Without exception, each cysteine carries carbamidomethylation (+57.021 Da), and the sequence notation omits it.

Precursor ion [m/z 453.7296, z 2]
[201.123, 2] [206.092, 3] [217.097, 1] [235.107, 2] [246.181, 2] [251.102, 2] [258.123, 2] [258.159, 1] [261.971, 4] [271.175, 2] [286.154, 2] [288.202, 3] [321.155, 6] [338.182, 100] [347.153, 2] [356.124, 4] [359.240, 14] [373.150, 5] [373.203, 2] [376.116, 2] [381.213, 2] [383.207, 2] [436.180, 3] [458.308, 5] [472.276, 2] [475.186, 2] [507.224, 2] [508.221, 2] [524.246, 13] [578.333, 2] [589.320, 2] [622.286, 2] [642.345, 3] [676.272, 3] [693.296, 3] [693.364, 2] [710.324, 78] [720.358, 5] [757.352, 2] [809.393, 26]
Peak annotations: 321.155 (y(2)-NH3), 338.182 (y(2)), 508.221 (int(CAIY))
Match: (-17.03)-QLCAIYR
Est. probability: 35%
Could also be: PVWADYR [35%]
Different peptides fit this precursor.
Measured neutral mass: 905.445 Da

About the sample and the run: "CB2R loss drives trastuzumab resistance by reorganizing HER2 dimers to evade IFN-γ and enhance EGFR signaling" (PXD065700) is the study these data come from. This sample is of Homo sapiens origin. Enzymatic digestion was performed using trypsin. Tandem mass spectra were obtained on Q Exactive by means of HCD fragmentation.